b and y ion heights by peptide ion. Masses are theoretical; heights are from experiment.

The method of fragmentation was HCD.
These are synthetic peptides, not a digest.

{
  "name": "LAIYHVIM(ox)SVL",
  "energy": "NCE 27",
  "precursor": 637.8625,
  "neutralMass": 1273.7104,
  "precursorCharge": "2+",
  "ions": [[132.102, 51, "y1"], [185.128, 49, "b2"], [231.170, 23, "y2"], [298.213, 15, "b3"], [405.747, 9, "b7++"], [479.265, 100, "b8++"], [522.781, 77, "b9++"], [697.403, 40, "b6"], [810.487, 53, "b7"], [957.523, 66, "b8"], [1044.555, 98, "b9"], [1143.623, 13, "b10"]]
}

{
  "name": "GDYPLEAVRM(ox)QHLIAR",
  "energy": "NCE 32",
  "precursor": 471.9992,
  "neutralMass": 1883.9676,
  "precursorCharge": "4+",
  "ions": [[173.056, 11, "b2"], [175.119, 6, "y1"], [246.156, 5, "y2"], [305.195, 4, "y5++"], [336.119, 2, "b3"], [359.240, 14, "y3"], [404.233, 3, "y10+++"], [447.247, 4, "y11+++"], [472.324, 36, "y4"], [484.942, 23, "y12+++"], [517.293, 100, "y13+++"], [520.793, 4, "y8++"], [570.327, 7, "y9++"], [571.647, 6, "y14+++"], [605.846, 27, "y10++"], [609.383, 4, "y5"], [670.367, 86, "y11++"], [726.909, 59, "y12++"], [775.435, 11, "y13++"], [884.477, 1, "y7"]]
}

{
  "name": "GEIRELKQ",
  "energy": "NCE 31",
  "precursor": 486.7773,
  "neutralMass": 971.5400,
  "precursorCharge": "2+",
  "ions": [[147.076, 77, "y1"], [187.071, 9, "b2"], [275.171, 13, "y2"], [300.155, 2, "b3"], [388.255, 2, "y3"], [393.745, 13, "y6++"], [413.743, 2, "b7++"], [456.257, 12, "b4"], [458.267, 1, "y7++"], [517.298, 1, "y4"], [585.299, 35, "b5"], [673.399, 7, "y5"], [698.383, 62, "b6"], [786.483, 9, "y6"], [826.478, 100, "b7"]]
}

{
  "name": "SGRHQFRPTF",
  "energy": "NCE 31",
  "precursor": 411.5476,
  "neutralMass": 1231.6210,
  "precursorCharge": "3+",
  "ions": [[145.061, 5, "b2"], [166.086, 63, "y1"], [219.614, 49, "b4++"], [267.134, 13, "y2"], [283.643, 28, "b5++"], [301.162, 52, "b3"], [357.178, 25, "b6++"], [364.187, 16, "y3"], [398.211, 3, "y6++"], [435.228, 35, "b7++"], [438.221, 77, "b4"], [466.741, 7, "y7++"], [483.754, 6, "b8++"], [520.288, 100, "y4"], [534.278, 33, "b9++"], [544.791, 12, "y8++"], [566.279, 11, "b5"], [573.302, 70, "y9++"], [667.356, 69, "y5"], [713.348, 3, "b6"], [795.415, 42, "y6"]]
}

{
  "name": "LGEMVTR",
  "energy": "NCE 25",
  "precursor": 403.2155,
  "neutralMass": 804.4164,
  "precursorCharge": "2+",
  "ions": [[171.113, 20, "b2"], [175.119, 5, "y1"], [253.641, 11, "y4++"], [276.167, 11, "y2"], [300.155, 11, "b3"], [375.235, 17, "y3"], [431.196, 1, "b4"], [506.276, 63, "y4"], [635.318, 34, "y5"], [692.340, 100, "y6"]]
}

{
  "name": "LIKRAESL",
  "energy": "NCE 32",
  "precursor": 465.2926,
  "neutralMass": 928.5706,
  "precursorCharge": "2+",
  "ions": [[132.102, 9, "y1"], [219.134, 10, "y2"], [227.175, 7, "b2"], [352.208, 11, "y6++"], [356.229, 5, "b6++"], [399.745, 7, "b7++"], [408.751, 30, "y7++"], [511.371, 2, "b4"], [575.315, 12, "y5"], [703.410, 100, "y6"], [711.451, 10, "b6"], [798.483, 6, "b7"], [816.494, 36, "y7"]]
}

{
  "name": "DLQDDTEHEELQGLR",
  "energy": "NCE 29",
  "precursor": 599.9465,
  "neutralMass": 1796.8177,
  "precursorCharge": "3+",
  "ions": [[175.119, 8, "y1"], [229.118, 26, "b2"], [345.224, 17, "y3"], [357.177, 3, "b3"], [473.283, 14, "y4"], [491.259, 26, "y8++"], [555.781, 3, "y9++"], [586.367, 14, "y5"], [606.304, 17, "y10++"], [663.818, 27, "y11++"], [715.410, 17, "y6"], [721.331, 100, "y12++"], [785.361, 76, "y13++"], [844.452, 23, "y7"], [981.511, 17, "y8"], [1110.554, 5, "y9"]]
}

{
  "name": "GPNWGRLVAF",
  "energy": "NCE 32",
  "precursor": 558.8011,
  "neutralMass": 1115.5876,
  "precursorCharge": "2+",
  "ions": [[155.081, 23, "b2"], [166.086, 92, "y1"], [237.123, 49, "y2"], [269.124, 17, "b3"], [334.667, 3, "b6++"], [336.192, 1, "y3"], [391.209, 9, "b7++"], [440.743, 7, "b8++"], [455.204, 4, "b4"], [476.262, 5, "b9++"], [530.290, 10, "y9++"], [605.377, 5, "y5"], [662.398, 100, "y6"], [668.326, 17, "b6"], [781.410, 27, "b7"], [848.478, 79, "y7"], [880.479, 57, "b8"], [951.516, 38, "b9"], [962.521, 72, "y8"]]
}

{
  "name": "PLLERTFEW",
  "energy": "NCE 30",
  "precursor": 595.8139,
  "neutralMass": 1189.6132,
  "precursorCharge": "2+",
  "ions": [[205.097, 53, "y1"], [211.144, 59, "b2"], [324.228, 6, "b3"], [334.140, 5, "y2"], [355.713, 2, "b6++"], [429.248, 3, "b7++"], [453.271, 2, "b4"], [493.769, 29, "b8++"], [609.372, 3, "b5"], [710.420, 5, "b6"], [738.357, 8, "y5"], [857.488, 14, "b7"], [867.400, 31, "y6"], [980.484, 100, "y7"], [986.531, 37, "b8"], [1093.568, 41, "y8"]]
}

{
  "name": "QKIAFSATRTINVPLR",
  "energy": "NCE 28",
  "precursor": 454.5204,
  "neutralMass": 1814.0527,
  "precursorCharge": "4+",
  "ions": [[175.119, 9, "y1"], [193.132, 19, "y3++"], [242.666, 1, "y4++"], [257.161, 1, "b2"], [288.203, 7, "y2"], [294.679, 3, "b5++"], [338.195, 1, "b6++"], [368.877, 1, "b10+++"], [370.245, 3, "b3"], [385.256, 100, "y3"], [441.282, 3, "b4"], [444.586, 3, "b12+++"], [484.324, 5, "y4"], [484.804, 3, "y8++"], [535.327, 27, "y9++"], [552.812, 3, "b10++"], [563.005, 2, "y15+++"], [570.846, 39, "y10++"], [588.350, 2, "b5"], [598.367, 6, "y5"], [609.354, 6, "b11++"], [614.362, 58, "y11++"], [666.375, 21, "b12++"], [687.896, 7, "y12++"], [715.909, 1, "b13++"], [723.415, 6, "y13++"], [779.957, 3, "y14++"]]
}

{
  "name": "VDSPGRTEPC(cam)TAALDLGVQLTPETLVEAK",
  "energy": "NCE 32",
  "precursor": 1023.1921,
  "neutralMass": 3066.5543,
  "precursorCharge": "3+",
  "ions": [[147.113, 8, "y1"], [215.103, 9, "b2"], [218.150, 15, "y2"], [302.135, 5, "b3"], [347.193, 16, "y3"], [357.182, 5, "b7++"], [443.748, 8, "y8++"], [446.261, 17, "y4"], [494.271, 2, "y9++"], [550.245, 5, "b10++"], [559.345, 9, "y5"], [600.769, 7, "b11++"], [636.288, 27, "b12++"], [660.393, 14, "y6"], [671.806, 34, "b13++"], [713.358, 6, "b7"], [728.348, 13, "b14++"], [785.862, 30, "b15++"], [789.435, 4, "y7"], [842.400, 44, "b8"], [870.915, 22, "b17++"], [886.488, 100, "y8"], [920.449, 8, "b18++"], [939.453, 2, "b9"], [984.478, 5, "b19++"], [987.536, 66, "y9"], [1041.020, 5, "b20++"], [1091.544, 2, "b21++"], [1099.484, 6, "b10"], [1100.620, 40, "y10"], [1200.531, 6, "b11"], [1228.678, 29, "y11"], [1271.568, 11, "b12"], [1327.747, 10, "y12"], [1342.606, 16, "b13"], [1384.768, 23, "y13"], [1455.690, 12, "b14"], [1497.852, 4, "y14"], [1570.717, 18, "b15"], [1612.879, 4, "y15"], [1683.801, 5, "b16"], [1740.822, 7, "b17"], [1839.891, 4, "b18"]]
}